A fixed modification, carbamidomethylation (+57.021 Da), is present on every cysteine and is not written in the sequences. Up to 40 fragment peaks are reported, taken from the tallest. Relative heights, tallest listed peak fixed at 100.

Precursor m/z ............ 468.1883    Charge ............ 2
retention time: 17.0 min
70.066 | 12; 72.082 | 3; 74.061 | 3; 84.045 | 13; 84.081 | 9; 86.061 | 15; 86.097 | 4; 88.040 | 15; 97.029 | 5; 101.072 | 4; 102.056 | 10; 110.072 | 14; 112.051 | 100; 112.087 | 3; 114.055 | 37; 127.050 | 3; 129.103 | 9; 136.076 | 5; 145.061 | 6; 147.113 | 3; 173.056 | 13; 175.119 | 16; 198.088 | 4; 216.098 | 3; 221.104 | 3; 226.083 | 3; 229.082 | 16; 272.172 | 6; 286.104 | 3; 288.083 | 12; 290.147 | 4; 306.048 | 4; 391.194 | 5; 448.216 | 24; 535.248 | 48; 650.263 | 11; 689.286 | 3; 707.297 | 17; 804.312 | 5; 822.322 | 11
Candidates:
* [Acetyl]-ADGDSGSER (99%)
Formula: C34H54N12O19
Monoisotopic mass: 934.3628 Da
Mass error: -0.8 ppm
Explained intensity: 57%
From protein: Transcriptional regulator protein Pur-beta (Purb, O35295)
Location: 2-10
Protein's organism: Mus musculus
Neutral mass: 934.362 Da
Annotation: 535.25 = y5; 114.06 = b1; 448.22 = y4; 707.30 = y7; 229.08 = b2; 175.12 = y1; 88.04 = D immonium; 86.06 = a1; 84.05 = E-H2O immonium; 173.06 = DG internal; 288.08 = DGD internal; 822.32 = y8; 102.06 = E immonium; 145.06 = SG internal; 391.19 = y3; 804.31 = y8-H2O; 216.10 = y4-NH3²⁺; 127.05 = SG-H2O internal; 286.10 = b3; 112.09 = R-NH3 immonium; 689.29 = y7-H2O

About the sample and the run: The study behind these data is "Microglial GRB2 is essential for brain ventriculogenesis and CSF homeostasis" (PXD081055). The biological source of the sample is Mus musculus. Conditions of this sample: material: whole brain; genotype: microglia-specific Grb2 knockout (Cx3cr1-Cre Grb2 fl/fl); health: hydrocephalus. The digesting enzyme was trypsin. Fragmentation by HCD; spectra measured on Q Exactive Plus.